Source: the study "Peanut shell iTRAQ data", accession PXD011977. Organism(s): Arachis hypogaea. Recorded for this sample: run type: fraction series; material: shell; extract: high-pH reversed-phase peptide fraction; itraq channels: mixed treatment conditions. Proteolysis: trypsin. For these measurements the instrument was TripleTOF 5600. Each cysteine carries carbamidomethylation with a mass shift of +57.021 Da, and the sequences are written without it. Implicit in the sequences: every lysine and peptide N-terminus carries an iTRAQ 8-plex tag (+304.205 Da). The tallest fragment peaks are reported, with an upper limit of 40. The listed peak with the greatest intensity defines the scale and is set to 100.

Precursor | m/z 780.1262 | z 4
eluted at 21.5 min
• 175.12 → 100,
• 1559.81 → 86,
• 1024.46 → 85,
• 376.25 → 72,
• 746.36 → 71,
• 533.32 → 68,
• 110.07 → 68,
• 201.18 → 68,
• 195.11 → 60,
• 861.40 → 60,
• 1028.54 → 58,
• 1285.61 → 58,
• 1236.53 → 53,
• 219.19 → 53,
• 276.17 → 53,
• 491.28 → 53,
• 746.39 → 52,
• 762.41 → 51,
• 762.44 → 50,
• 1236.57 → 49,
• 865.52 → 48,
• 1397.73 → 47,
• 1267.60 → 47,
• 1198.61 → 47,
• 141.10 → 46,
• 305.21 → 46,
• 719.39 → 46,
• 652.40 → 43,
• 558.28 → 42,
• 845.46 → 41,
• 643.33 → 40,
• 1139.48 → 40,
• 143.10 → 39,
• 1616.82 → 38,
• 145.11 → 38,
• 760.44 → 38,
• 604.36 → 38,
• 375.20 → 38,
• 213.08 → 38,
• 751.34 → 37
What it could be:
1. IDTQHESTSLAEPPAPDYDLEEEAR, 0.99
Theoretical neutral mass: 3116.4729 Da
Mass error: +0.9 ppm
Intensity explained: 50%
Bond coverage: 12 of 24
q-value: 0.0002
Explained peaks:
  110.07 H immonium
  175.12 y1
  195.11 int(PP)
  305.21 tag ion
  375.20 y3
  533.32 b2
  558.28 b7^2
  643.33 b9-H2O^2
  746.36 y6
  751.34 y13^2
  762.44 b4
  861.40 y7
  1024.46 y8
  1028.54 b6
  1139.48 y9
  1198.61 b8-H2O
  1236.53 y10
  1285.61 b9-H2O
  1616.82 b12